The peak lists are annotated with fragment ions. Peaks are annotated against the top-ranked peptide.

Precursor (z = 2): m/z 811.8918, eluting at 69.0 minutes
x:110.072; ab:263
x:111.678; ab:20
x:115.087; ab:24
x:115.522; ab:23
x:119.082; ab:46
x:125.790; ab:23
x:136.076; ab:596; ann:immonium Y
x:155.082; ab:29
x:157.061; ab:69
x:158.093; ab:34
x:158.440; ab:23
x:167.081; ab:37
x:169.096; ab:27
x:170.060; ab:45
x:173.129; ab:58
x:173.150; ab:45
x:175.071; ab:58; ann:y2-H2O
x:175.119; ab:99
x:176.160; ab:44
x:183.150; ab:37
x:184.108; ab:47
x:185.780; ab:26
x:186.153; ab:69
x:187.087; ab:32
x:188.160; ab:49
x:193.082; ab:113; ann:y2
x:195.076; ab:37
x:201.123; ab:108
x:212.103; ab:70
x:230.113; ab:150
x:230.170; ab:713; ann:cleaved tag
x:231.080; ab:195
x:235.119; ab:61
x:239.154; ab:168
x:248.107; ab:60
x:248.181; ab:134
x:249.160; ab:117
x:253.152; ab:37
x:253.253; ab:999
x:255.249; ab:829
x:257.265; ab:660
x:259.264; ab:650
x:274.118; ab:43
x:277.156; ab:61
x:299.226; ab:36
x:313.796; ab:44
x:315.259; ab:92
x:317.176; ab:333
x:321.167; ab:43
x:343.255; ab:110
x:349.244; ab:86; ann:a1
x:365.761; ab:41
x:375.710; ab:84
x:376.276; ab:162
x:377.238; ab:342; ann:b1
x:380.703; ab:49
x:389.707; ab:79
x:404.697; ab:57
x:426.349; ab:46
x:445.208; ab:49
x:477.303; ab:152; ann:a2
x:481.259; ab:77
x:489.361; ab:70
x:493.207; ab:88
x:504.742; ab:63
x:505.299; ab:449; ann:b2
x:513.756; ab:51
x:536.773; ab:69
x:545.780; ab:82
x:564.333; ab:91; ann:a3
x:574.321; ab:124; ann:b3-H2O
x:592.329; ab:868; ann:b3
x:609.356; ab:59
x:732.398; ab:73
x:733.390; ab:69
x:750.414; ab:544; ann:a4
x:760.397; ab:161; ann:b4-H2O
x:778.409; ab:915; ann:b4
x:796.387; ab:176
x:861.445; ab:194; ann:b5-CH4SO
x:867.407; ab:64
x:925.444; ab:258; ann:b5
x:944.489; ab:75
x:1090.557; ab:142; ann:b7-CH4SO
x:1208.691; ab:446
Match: (tmt)-FQSWM(ox)TQYLSS
Confidence: confident
Modifications: a TMT 6/10/11-plex tag on the N-terminus and oxidation on M5 | Mass error: +2.5 ppm | Matched intensity: 41% | Bond coverage: 6 of 10 | From protein: Dienelactone hydrolase domain-containing protein (KIW84_075466, A0A9D4VWR4) | Organism: Pisum sativum | Order not shown by the fragments: T6-L9

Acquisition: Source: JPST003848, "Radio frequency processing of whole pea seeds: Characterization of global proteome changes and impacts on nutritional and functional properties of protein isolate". The sample was prepared from Lathyrus oleraceus subsp. oleraceus. Conditions of this sample: material: seed protein isolate. The protease used was trypsin. The instrument was Q Exactive.